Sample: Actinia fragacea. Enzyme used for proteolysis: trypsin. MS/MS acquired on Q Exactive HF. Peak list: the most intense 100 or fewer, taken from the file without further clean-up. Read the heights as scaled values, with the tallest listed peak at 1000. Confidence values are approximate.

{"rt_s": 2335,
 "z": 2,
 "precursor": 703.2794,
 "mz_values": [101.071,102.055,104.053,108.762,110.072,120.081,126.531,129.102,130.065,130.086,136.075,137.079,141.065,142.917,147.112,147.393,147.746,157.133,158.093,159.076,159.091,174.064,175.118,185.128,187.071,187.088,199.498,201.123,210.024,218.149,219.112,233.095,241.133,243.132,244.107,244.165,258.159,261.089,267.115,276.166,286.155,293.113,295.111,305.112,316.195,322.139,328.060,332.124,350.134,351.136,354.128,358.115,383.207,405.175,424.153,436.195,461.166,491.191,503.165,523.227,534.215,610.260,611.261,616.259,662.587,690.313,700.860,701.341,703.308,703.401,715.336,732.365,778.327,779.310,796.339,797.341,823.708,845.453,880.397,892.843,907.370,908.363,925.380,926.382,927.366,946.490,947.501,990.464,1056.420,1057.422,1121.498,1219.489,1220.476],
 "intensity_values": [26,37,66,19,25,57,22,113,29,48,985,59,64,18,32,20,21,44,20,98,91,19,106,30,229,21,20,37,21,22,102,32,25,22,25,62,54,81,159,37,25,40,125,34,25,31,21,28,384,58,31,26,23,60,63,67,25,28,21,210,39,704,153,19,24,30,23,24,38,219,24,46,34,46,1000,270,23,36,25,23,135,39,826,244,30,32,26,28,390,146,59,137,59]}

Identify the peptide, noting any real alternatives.
GEYMEWSSC[+57.0215]TR
How sure: 0.99

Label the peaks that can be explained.
102.055 imm. E, 104.053 imm. M, 136.075 imm. Y, 137.079 imm. Y isotope, 158.093 y1-NH3, 159.076 a2, 159.091 imm. W, 175.118 y1, 187.071 b2, 233.095 ME-CO internal, 261.089 ME internal, 267.115 YM-CO internal, 276.166 y2, 293.113 EY internal, 295.111 YM internal, 322.139 a3, 332.124 b3-H2O, 350.134 b3, 351.136 b3 isotope, 424.153 EYM internal, 436.195 y3, 523.227 y4, 610.260 y5, 611.261 y5 isotope, 778.327 y6-H2O, 779.310 y6-NH3, 796.339 y6, 797.341 y6 isotope, 907.370 y7-H2O, 925.380 y7, 926.382 y7 isotope, 1056.420 y8, 1057.422 y8 isotope, 1219.489 y9

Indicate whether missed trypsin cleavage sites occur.
No.

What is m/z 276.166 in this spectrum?
m/z 276.166 is assigned as y2, that is, the last 2 residues (TR), charge 1+.

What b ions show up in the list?
b2 and b3.